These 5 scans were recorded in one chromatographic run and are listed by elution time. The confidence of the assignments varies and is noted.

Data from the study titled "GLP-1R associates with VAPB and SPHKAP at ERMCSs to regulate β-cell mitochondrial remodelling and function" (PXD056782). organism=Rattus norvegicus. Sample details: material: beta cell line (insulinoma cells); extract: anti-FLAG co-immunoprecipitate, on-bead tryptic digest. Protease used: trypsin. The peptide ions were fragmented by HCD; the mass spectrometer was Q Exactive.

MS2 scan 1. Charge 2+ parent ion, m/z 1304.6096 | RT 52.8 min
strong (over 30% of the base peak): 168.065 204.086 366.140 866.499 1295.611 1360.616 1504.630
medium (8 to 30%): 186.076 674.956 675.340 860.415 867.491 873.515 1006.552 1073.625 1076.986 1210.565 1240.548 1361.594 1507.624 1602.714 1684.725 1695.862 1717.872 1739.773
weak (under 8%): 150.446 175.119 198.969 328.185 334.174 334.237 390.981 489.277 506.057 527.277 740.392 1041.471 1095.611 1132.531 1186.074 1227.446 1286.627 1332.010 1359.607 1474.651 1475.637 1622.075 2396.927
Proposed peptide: DVLQAAAAQHQDQNQEANGEVQSR at M+1
Confidence in the match: 0.60
Other possibilities: DVLQAAAAQ(deam)HQDQNQEANGEVQSR 0.25
Assignments (top candidate):
175.119	y1
328.185	b3
489.277	y4
527.277	b5
675.340	y6
740.392	b8
860.415	y8
1295.611	prec-17^2
1359.607	y12
1360.616	y12+i
1474.651	y13
1602.714	y14
1739.773	y15

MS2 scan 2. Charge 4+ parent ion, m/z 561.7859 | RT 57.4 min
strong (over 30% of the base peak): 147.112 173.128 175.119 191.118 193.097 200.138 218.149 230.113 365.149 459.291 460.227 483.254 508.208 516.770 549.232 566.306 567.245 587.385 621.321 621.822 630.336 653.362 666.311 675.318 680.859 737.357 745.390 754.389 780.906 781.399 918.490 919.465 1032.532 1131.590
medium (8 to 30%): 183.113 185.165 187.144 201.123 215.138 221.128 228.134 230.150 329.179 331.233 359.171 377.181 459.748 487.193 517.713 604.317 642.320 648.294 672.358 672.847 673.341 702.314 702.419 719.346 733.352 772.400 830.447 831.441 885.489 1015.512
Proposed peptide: KTC(diox)TTVAFTQVNSEDKGALAK
Confidence in the match: 0.90
Modified residues: dioxidation on C3
Molecular formula: C94H158N26O35S
Cleavages seen: 16 of 20
Assignments:
147.112	y1
200.138	y2-18
201.123	y2-17
218.149	y2
228.134	internal QV
230.113	internal TQ
230.150	b2
331.233	y3
359.171	internal FTQ-18
365.149	b3
377.181	internal FTQ
459.291	y5
459.748	y9^2
516.770	y10^2
549.232	b5-18
566.306	y11^2
567.245	b5
587.385	y6
621.321	y12-18^2
621.822	y12-17^2
630.336	y12^2
648.294	b6-18
666.311	b6
680.859	y13^2
702.419	y7
719.346	b7-18
737.357	b7
745.390	y14-18^2
754.389	y14^2
780.906	y15-18^2
781.399	y15-17^2
830.447	y16-18^2
918.490	y9
1015.512	y10-17
1032.532	y10
1131.590	y11

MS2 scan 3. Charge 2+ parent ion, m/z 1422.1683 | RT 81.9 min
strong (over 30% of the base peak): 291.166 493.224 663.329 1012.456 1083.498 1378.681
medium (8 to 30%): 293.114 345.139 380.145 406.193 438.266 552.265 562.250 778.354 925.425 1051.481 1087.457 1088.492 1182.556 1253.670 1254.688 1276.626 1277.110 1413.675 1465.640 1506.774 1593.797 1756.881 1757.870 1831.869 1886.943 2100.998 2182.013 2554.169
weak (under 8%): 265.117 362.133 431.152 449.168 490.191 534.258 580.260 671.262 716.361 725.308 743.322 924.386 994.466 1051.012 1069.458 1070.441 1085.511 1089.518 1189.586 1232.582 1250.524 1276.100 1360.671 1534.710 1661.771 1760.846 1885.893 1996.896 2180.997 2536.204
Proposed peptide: YESSLYSQEYSKPVVASFN(deam)GLSDGSK
Confidence in the match: 0.99
Modified residues: deamidation on N19
Molecular formula: C126H187N29O46
Cleavages seen: 18 of 25
From protein: Microtubule-associated protein 1B (Map1b, P15205)
Assignments:
265.117	a2
291.166	y3
293.114	b2
345.139	internal SQE
362.133	b3-18
380.145	b3
406.193	y4
449.168	b4-18
493.224	y5
552.265	a5
562.250	b5-18
580.260	b5
663.329	y7
725.308	b6-18
743.322	b6
778.354	y8
925.425	y9
1012.456	y10
1051.012	y20^2
1069.458	b9-18
1070.441	b9-17
1083.498	y11
1087.457	b9
1182.556	y12
1232.582	y23^2
1250.524	b10
1276.100	y24^2
1360.671	y14-18
1378.681	y14
1465.640	b12
1506.774	y15
1593.797	y16
1661.771	b14
1756.881	y17
1757.870	y17+i
1760.846	b15
1831.869	b16
1885.893	y18
2100.998	y20
2180.997	b19
2182.013	b19+i

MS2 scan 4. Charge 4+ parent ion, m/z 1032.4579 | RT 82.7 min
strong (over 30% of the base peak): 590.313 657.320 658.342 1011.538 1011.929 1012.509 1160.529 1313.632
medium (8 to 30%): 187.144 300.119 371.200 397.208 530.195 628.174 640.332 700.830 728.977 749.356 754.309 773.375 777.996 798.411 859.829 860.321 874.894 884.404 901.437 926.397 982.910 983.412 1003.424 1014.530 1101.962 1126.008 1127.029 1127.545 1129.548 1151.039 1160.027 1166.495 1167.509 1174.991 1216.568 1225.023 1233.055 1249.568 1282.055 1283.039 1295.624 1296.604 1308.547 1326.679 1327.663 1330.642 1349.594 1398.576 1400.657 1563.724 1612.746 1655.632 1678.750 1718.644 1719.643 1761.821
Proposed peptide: QS(ph)PDHPTVGAGMLHITENGPTEVDYSPSDIQDSSLSHK
Confidence in the match: 0.80
Assignments:
300.119	internal PSD
371.200	y3
628.174	b5-17
640.332	y6-18
657.320	y12^2
658.342	y6
700.830	y13^2
773.375	y7
884.404	y8-17
901.437	y8
926.397	b17^2
983.412	b18^2
1003.424	b19-17^2
1011.929	b19^2
1014.530	y9
1101.962	b21-18^2
1129.548	y10
1160.529	b12-98
1166.495	b22-18^2
1216.568	y11
1225.023	b23^2
1295.624	y12-18
1296.604	y12-17
1313.632	y12
1398.576	b26-18^2
1400.657	y13
1563.724	y14
1678.750	y15

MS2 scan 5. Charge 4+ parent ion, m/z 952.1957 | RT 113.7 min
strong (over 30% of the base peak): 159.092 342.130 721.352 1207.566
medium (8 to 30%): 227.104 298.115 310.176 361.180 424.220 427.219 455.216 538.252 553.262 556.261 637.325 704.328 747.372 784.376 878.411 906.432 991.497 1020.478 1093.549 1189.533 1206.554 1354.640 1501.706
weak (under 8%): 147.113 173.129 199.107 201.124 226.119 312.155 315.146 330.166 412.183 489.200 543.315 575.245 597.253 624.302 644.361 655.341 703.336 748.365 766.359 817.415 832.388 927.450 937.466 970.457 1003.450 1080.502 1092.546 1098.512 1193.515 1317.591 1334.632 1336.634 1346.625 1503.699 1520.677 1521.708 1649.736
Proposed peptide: DKVSLTCMITDFFPEDITVEWQWNGQPAENYK at M+1
Confidence in the match: 0.99
Modified residues: none
Molecular formula: C172H250N40O54S2
Cleavages seen: 19 of 31
Assignments:
147.113	y1
159.092	W immonium
173.129	internal SL-28
201.124	internal SL
226.119	b2-18
227.104	b2-17
310.176	y2
312.155	internal ITD-18
315.146	internal WQ
330.166	internal ITD
342.130	internal PED
361.180	y6^2
412.183	internal PAEN
424.220	y3
455.216	internal PEDI
489.200	internal FPED
543.315	b5
553.262	y4
556.261	internal PEDIT
575.245	internal PAENY
624.302	y5
644.361	b6
703.336	y6-18
704.328	y6-17
721.352	y6
747.372	b7
832.388	y7-17
878.411	b8
906.432	y8
991.497	b9
1003.450	y9-17
1020.478	y9
1092.546	b10
1093.549	b10+i
1189.533	y10-17
1206.554	y10
1207.566	b11
1317.591	y11-17
1336.634	b12-18
1354.640	b12
1501.706	b13
1649.736	y13